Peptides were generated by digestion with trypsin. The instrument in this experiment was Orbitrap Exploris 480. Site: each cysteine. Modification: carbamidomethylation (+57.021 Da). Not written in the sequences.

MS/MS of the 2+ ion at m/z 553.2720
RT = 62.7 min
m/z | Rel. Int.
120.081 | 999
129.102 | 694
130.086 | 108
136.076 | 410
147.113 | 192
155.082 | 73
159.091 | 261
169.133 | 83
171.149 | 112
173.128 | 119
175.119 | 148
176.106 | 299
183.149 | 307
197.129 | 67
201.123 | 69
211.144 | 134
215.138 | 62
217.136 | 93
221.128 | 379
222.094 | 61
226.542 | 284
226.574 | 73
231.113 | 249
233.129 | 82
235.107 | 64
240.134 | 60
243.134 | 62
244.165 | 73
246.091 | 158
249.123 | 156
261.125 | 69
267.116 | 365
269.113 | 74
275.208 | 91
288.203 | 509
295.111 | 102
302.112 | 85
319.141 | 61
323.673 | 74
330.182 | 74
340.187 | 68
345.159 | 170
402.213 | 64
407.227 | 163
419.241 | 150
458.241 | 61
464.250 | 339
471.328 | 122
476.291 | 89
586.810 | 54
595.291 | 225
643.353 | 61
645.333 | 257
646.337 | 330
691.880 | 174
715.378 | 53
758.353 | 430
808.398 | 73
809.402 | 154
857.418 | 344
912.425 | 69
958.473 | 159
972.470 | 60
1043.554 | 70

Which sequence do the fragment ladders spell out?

At charge 2+, a precursor m/z of 553.2720 gives a neutral mass of 1104.529 Da.

We read the y series from the C-terminus, starting from water plus a proton (19.018):
y1 147.113: +128.095 = K
y3 407.227: +260.114 = perhaps L/I + M(+15.99), or P + Y (order unknown)
y4 464.250: +57.023 = G
y5 595.291: +131.041 = M
y6 758.353: +163.062 = Y
y7 857.418: +99.065 = V
y8 958.473: +101.055 = T
Subtracting the last y ion from MH+: 147.06 = F

That gives FTVYMG[260.114 Da]K; these steps do not settle the rest.

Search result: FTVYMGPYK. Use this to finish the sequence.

The gap of 260.114 is PY, calculated 260.116.
Its calculated mass is 1104.531 Da, and the precursor gives 1104.529.

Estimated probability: 99%
Peak annotations: 147.113: y1, 407.227: y3, 464.250: y4, 595.291: y5, 758.353: y6, 857.418: y7, 958.473: y8, 249.123: b2, 129.102: y1-H2O, 130.086: y1-NH3, 231.113: b2-H2O, 330.182: b3-H2O, 221.128: a2, 120.081: Imm-F, 136.076: Imm-Y